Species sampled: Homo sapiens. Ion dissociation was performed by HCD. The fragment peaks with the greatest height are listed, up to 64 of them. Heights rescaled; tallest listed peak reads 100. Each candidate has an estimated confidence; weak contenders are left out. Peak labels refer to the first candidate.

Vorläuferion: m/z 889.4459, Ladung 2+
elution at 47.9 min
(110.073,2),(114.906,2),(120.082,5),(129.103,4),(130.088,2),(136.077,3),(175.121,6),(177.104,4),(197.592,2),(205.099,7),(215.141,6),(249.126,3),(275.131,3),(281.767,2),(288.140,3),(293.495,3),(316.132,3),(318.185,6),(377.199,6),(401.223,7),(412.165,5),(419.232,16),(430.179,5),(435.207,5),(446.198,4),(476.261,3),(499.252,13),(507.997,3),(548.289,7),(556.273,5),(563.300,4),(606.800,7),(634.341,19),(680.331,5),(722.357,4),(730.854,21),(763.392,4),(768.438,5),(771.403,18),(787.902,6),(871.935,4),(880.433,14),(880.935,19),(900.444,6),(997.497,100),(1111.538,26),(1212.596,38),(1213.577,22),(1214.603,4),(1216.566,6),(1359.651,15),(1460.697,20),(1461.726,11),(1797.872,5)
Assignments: 110.073 -> immonium H, 120.082 -> immonium F, 175.121 -> y1, 177.104 -> a2, 205.099 -> b2, 215.141 -> internal IT, 249.126 -> internal TF, 318.185 -> b3, 377.199 -> y3, 401.223 -> b4-H2O, 419.232 -> b4, 476.261 -> y4, 499.252 -> y9 2+, 548.289 -> b5-H2O, 556.273 -> y10 2+, 563.300 -> y5, 606.800 -> y11 2+, 634.341 -> y6, 680.331 -> y12 2+, 722.357 -> y13-NH3 2+, 730.854 -> y13 2+, 763.392 -> b7-H2O, 771.403 -> y7, 880.433 -> parent-H2O 2+, 880.935 -> parent-NH3 2+, 900.444 -> y8, 997.497 -> y9, 1111.538 -> y10, 1212.596 -> y11, 1359.651 -> y12, 1460.697 -> y13
Call: GFITFTNPEHASVAMR
Posterior probability: 99%
Modifications: none
Chemical formula: C79H120N22O23S
Error: +8.7 ppm
Explained intensity: 79%
Bond coverage: 13 of 15
Taxon: Homo sapiens
Precursor neutral mass: 1776.877 Da